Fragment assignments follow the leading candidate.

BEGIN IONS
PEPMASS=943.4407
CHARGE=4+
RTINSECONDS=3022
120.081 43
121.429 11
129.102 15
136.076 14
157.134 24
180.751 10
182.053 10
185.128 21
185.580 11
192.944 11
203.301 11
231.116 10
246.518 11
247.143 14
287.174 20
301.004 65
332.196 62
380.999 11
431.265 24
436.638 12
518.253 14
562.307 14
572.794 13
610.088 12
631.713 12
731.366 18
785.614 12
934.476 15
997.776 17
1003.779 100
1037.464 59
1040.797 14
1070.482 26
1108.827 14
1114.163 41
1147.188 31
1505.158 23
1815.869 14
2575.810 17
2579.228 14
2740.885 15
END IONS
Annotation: y12++ at 731.366, y25++ at 1505.158, y25+++ at 1003.779, y26+++ at 1037.464, y27+++ at 1070.482, y28+++ at 1114.163, y29+++ at 1147.188, b2+ at 185.128, b3+ at 332.196, b4+ at 431.265, b5+ at 562.307, y1-H2O+ at 129.102, a2+ at 157.134, VM internal at 231.116, FV internal at 247.143, imm F at 120.081, imm Y at 136.076
Candidate peptides: {"ALFVMVTPYGADEHEHADYYHSEK(+72.02)VNYQTGVK": "long shot, 35%", "ALFVMVTPYGADEHEHADYYHSEKVNYQTGVK(+72.02)": "long shot, 5%", "other": "toss-up, 60%"}
Localization is not certain.

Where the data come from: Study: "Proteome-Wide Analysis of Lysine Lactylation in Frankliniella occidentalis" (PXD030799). The origin of the sample is Frankliniella sp. BIOUG14947-G11. Recorded for this sample: material: whole insect; extract: anti-lactyllysine immunoaffinity enrichment. The peptides result from digestion with trypsin. The measurements used Q Exactive HF as the mass spectrometer and HCD for fragmentation.